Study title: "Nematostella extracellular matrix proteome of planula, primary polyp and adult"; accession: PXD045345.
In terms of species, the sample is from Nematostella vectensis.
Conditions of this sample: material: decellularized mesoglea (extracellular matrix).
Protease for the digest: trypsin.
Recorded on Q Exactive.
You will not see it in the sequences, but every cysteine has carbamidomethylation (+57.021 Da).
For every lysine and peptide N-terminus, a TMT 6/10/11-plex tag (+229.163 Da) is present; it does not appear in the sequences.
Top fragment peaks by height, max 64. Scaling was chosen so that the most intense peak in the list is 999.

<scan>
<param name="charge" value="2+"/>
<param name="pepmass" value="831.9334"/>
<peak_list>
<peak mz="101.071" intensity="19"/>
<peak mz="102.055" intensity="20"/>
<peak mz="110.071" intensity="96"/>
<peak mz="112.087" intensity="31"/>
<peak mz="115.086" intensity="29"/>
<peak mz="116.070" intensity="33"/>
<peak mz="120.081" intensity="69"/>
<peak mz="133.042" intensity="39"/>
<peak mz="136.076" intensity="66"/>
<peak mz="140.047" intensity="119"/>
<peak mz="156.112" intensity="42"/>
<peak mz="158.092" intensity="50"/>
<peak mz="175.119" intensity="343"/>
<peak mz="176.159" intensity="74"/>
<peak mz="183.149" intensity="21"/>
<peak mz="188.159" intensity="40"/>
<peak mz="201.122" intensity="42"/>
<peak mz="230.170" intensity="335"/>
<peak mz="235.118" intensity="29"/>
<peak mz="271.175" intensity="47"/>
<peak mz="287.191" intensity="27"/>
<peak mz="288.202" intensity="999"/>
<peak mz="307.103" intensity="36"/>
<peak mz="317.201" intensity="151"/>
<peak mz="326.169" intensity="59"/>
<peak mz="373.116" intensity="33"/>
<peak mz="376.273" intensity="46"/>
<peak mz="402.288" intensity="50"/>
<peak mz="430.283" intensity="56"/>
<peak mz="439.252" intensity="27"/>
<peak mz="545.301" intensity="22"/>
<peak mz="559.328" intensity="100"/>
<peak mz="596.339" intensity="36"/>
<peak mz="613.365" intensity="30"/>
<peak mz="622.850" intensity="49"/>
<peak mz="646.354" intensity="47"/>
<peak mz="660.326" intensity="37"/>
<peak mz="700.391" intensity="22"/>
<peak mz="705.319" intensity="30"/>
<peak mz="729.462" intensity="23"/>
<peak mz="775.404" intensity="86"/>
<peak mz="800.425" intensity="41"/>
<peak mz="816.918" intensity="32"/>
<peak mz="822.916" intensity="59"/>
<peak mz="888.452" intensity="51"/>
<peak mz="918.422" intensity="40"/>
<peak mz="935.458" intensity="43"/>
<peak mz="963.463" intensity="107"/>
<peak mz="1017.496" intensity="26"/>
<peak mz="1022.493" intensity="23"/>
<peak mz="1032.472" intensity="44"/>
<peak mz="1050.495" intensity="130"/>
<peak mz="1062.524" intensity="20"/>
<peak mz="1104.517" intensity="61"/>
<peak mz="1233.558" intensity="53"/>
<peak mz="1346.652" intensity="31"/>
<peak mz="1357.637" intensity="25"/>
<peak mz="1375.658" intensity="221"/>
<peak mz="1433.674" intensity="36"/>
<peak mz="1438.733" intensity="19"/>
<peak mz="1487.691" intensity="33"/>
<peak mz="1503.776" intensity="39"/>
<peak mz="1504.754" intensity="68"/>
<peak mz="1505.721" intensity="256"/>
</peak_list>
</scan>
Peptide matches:
1. SIESEGMSPLDLR: secure, 99%
PTMs: only the fixed ones | Calculated mass: 1661.8497 Da | Precursor error: +1.5 ppm | Matched intensity: 67% | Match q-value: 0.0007 | Protein match: F5/8 type C domain-containing protein (NEMVEDRAFT_v1g240756, A7RUB8) | Residues: 473-485 | Species: Nematostella vectensis | Order taken from the database: G6-M7, P9-D11
Fragment matches: immonium E at 102.055; immonium R-NH3 at 112.087; y1-NH3+ at 158.092; y1+ at 175.119; intact tag at 230.170; y2-NH3+ at 271.175; y2+ at 288.202; b1+ at 317.201; int PLD at 326.169; a2+ at 402.288; b2+ at 430.283; int PLDL at 439.252; b3+ at 559.328; y5-NH3+ at 596.339; y5+ at 613.365; b4+ at 646.354; y6+ at 700.391; b5+ at 775.404; p-H2O++ at 822.916; y8+ at 888.452; b7+ at 963.463; y9+ at 1017.496; a8+ at 1022.493; b8-H2O+ at 1032.472; b8+ at 1050.495; y10+ at 1104.517; y11+ at 1233.558; y12+ at 1346.652; b11-H2O+ at 1357.637; b11+ at 1375.658